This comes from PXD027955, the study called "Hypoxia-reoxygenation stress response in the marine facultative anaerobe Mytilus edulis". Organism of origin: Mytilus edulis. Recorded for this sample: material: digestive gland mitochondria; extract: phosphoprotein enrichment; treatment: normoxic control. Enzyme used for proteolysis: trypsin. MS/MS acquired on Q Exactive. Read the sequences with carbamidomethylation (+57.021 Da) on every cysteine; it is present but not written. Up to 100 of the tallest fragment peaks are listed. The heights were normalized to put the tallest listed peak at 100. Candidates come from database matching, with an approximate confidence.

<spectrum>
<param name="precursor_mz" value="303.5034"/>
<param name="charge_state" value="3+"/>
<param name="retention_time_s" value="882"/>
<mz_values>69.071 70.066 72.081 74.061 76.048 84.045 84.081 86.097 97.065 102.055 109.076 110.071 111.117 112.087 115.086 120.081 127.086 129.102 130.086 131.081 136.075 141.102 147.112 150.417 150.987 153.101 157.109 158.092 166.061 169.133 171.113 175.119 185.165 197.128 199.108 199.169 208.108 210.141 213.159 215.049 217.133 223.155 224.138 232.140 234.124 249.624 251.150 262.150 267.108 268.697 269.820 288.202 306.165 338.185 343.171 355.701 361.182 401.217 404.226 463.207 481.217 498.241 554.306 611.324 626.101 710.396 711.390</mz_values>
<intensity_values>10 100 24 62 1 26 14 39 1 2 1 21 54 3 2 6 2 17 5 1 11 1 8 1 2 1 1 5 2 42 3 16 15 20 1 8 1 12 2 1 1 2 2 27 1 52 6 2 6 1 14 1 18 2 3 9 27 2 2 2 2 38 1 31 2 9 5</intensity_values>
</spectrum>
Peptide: TPVLHEGR - firm
Modifications: none
Share of listed intensity explained: 77%
Bond coverage: 7 of 7
Protein match: DNASE2 (MEDL_49018, A0A8S3TYD3)
Organism: Mytilus edulis
Order not shown by the fragments: none
Explained peaks:
175.119	y1
232.140	y2
361.182	y3
498.241	y4
249.624	y4 2+
611.324	y5
306.165	y5 2+
710.396	y6
355.701	y6 2+
404.226	y7 2+
269.820	y7 3+
199.108	b2
157.109	y1-H2O
158.092	y1-NH3
343.171	y3-H2O
481.217	y4-NH3
74.061	a1
171.113	a2
169.133	int. PV-CO
185.165	int. VL-CO
197.128	int. PV
213.159	int. VL
223.155	int. LH-CO
251.150	int. LH
267.108	int. HE
70.066	immonium P
72.081	immonium V
84.045	immonium E-H2O
86.097	immonium L/I
102.055	immonium E
110.071	immonium H
112.087	immonium R-NH3